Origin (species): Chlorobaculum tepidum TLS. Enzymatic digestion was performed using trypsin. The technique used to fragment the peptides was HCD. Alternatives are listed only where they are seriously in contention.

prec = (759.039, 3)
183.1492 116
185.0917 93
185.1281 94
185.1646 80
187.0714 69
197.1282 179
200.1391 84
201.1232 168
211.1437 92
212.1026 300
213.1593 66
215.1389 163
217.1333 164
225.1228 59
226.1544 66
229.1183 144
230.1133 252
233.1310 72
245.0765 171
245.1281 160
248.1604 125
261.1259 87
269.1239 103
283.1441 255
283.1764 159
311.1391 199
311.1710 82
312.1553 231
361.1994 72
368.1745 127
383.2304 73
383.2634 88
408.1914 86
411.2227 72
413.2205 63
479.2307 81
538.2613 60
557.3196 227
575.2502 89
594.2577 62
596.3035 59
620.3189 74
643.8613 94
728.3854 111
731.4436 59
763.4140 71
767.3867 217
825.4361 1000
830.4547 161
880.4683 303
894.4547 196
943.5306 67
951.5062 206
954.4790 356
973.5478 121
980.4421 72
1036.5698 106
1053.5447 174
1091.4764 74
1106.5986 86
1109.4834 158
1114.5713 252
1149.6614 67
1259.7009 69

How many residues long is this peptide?
It contains 20 residues.

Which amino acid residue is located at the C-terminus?
Arginine, i.e. R.

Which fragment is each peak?
361.1994 y2; 557.3196 y4; 728.3854 y6; 825.4361 y7; 413.2205 y7(2+); 954.4790 y8; 1053.5447 y9; 261.1259 b2; 594.2577 b5; 980.4421 b9; 1109.4834 b10; 197.1282 b2-64; 1091.4764 b10-18; 233.1310 a2; 269.1239 int(PGN); 311.1710 int(NPV)

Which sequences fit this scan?
M(ox)LGFEGTIDELVEPGNPVWR
How sure: 99%
Not ruled out: n/a
Likely co-fragmented peptide: SAPFYALFMLNSR, 2+, precursor 758.88. Ions: 620.3189 y5; 767.3867 y6; 880.4683 y7; 951.5062 y8; 1114.5713 y9